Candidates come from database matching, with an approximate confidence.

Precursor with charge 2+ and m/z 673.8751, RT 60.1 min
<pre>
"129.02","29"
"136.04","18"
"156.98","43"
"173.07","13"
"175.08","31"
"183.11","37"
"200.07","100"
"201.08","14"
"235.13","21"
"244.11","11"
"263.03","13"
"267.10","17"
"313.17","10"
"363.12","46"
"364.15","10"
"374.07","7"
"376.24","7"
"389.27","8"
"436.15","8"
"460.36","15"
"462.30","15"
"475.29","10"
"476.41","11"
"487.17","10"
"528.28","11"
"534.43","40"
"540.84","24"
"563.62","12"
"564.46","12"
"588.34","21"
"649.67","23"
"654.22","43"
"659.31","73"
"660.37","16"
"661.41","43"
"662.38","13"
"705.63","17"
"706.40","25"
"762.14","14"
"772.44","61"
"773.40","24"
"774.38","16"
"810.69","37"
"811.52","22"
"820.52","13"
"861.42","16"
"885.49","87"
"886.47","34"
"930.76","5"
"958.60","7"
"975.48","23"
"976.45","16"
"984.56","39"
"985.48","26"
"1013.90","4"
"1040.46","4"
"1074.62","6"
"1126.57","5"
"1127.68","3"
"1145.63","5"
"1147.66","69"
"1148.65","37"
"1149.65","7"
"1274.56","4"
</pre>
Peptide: AQYVLLAQAVDR
Match probability: 99%
Modified residues: none
Elemental formula: C60H99N17O18
Monoisotopic mass: 1345.7354 Da
Bond coverage: 9 of 11
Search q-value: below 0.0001
From protein: Cadherin-24 (Cdh24, Q6PFX6)
Neutral mass: 1345.736 Da
Identified fragments: 175.08 = y1, 389.27 = y3, 460.36 = y4, 588.34 = y5, 659.31 = y6, 772.44 = y7, 885.49 = y8, 984.56 = y9, 1147.66 = y10, 200.07 = b2, 363.12 = b3, 462.30 = b4, 958.60 = b9, 183.11 = b2-NH3, 1040.46 = b10-NH3, 136.04 = imm Y, 364.15 = b3 isotope, 660.37 = y6 isotope, 773.40 = y7 isotope, 886.47 = y8 isotope, 985.48 = y9 isotope, 1148.65 = y10 isotope

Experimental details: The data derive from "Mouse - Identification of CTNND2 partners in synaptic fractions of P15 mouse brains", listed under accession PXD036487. Sample organism: Mus musculus. The sample: strain: Swiss; material: brain synaptic membrane fraction; time: postnatal day 15. The protein sample was treated with trypsin for digestion. Spectra were recorded on Orbitrap Fusion using HCD fragmentation. Fragments were measured at unit resolution, so match them within 0.5 m/z.